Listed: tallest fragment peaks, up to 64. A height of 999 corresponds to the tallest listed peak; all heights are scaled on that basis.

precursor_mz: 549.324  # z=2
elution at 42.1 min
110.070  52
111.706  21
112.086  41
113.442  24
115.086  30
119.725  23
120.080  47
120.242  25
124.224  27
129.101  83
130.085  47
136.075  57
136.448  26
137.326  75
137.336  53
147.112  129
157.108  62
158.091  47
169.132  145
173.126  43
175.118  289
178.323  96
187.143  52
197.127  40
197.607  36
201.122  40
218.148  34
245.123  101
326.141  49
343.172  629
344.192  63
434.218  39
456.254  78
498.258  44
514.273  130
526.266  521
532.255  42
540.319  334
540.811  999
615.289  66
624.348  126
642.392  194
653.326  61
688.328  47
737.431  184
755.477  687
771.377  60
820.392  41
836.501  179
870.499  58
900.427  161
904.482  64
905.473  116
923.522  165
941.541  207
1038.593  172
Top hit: RADLPAIVSR, probability 99%
Formula: C47H84N16O14 | Bonds covered: 8 of 9 | Precursor neutral mass: 1096.633 Da
Assignments:
- 112.086: R-NH3 immonium
- 157.108: y1-H2O
- 158.091: y1-NH3
- 175.118: y1
- 245.123: y2-NH3
- 326.141: b3-NH3
- 343.172: b3
- 344.192: y3-NH3
- 456.254: b4
- 540.319: parent-H2O²⁺
- 540.811: parent-NH3²⁺
- 624.348: b6
- 642.392: y6
- 737.431: b7
- 755.477: y7
- 836.501: b8
- 870.499: y8
- 923.522: b9
- 941.541: y9

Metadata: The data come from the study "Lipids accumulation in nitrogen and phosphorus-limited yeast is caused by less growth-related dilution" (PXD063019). The study's record names Yarrowia lipolytica and Rhodotorula toruloides. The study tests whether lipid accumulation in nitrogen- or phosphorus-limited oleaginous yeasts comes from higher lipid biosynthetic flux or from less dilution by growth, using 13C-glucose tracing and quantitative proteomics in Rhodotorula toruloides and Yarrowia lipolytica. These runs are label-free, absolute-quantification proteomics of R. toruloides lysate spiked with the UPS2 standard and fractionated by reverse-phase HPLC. Recorded for this sample: strain: IFO0880; material: cells; method: label-free data-dependent acquisition, Orbitrap Fusion Lumos. Protease: trypsin. Fragmentation by HCD.